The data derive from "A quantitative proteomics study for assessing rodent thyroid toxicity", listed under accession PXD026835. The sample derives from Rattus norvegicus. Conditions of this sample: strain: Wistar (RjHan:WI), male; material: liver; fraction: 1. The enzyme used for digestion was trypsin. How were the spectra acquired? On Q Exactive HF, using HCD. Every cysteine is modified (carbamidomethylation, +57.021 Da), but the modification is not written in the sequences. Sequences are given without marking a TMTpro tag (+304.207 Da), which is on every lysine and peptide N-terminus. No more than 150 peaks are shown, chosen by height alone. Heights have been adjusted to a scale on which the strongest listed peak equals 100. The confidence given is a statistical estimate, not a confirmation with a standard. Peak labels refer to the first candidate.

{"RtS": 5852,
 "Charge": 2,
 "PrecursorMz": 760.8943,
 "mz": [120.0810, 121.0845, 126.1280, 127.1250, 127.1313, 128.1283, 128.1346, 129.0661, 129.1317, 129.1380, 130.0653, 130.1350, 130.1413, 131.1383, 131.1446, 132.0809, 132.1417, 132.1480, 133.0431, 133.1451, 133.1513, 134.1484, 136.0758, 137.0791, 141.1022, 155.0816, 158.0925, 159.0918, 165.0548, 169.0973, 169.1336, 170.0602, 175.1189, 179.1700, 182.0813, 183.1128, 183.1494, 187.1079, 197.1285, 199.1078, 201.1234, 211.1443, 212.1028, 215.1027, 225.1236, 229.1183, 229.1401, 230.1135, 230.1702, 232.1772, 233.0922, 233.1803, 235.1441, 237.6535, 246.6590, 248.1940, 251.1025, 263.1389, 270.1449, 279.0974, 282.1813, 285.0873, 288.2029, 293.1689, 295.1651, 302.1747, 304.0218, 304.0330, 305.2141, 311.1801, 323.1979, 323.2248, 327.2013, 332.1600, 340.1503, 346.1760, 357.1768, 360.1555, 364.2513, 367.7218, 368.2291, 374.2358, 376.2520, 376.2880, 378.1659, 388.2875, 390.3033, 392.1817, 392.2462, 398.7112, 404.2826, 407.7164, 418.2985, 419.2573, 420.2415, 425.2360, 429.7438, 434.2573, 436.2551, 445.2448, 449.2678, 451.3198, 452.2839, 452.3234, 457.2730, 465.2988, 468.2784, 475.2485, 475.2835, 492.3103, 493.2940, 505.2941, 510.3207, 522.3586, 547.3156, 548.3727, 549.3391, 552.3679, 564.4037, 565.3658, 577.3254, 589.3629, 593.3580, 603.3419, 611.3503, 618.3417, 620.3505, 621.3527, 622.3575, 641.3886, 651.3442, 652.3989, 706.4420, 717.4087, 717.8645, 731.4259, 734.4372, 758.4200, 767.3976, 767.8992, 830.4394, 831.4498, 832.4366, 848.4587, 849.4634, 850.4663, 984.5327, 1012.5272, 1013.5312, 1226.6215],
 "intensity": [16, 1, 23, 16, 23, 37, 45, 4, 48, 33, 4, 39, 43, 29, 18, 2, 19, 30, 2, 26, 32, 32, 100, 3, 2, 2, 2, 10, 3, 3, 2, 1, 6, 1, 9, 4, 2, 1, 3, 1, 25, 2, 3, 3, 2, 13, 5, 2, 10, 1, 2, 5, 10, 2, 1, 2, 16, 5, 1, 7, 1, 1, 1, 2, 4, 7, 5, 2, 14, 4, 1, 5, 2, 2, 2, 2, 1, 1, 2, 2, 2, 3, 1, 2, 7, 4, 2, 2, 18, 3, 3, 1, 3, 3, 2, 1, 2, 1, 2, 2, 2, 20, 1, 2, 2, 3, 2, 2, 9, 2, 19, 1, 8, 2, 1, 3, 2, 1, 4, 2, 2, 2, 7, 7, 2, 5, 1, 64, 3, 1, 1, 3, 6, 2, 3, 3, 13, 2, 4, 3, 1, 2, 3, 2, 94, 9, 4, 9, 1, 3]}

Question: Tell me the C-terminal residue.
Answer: Tyrosine [Y].

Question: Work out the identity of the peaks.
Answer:
182.0813  y1
295.1651  y2
392.2462  b1
493.2940  b2
621.3527  b3
734.4372  b4
849.4634  b5
1012.5272  b6
1226.6215  b8
392.1817  y3-H2O
475.2835  b2-H2O
603.3419  b3-H2O
717.4087  b4-NH3
831.4498  b5-H2O
832.4366  b5-NH3
364.2513  a1
465.2988  a2
593.3580  a3
706.4420  a4
984.5327  a6
187.1079  internal VD-CO
201.1234  internal LD-CO
212.1028  internal TQ-H2O
215.1027  internal VD
229.1183  internal LD
230.1135  internal TQ
235.1441  internal YV-CO
251.1025  internal DY-CO
263.1389  internal YV
279.0974  internal DY
357.1768  internal QLD
378.1659  internal DYV
136.0758  Imm-Y
305.2141  whole tag
126.1280  tag reporter
127.1250  tag reporter
127.1313  tag reporter
128.1283  tag reporter
128.1346  tag reporter
129.1317  tag reporter
129.1380  tag reporter
130.1350  tag reporter
130.1413  tag reporter
131.1383  tag reporter
131.1446  tag reporter
132.1417  tag reporter
132.1480  tag reporter
133.1451  tag reporter
133.1513  tag reporter
134.1484  tag reporter
137.0791  Imm-Y M+1
622.3575  b3 M+1
850.4663  b5 M+1
1013.5312  b6 M+1

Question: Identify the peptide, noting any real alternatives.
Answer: STQLDYVDLY
Confidence: 99%

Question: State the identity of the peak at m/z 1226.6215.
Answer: m/z 1226.6215: b8, the first 8 residues (STQLDYVD), charge 1+.

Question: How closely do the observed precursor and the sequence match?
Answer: Error in ppm: +0.6 (calculated m/z 760.8938).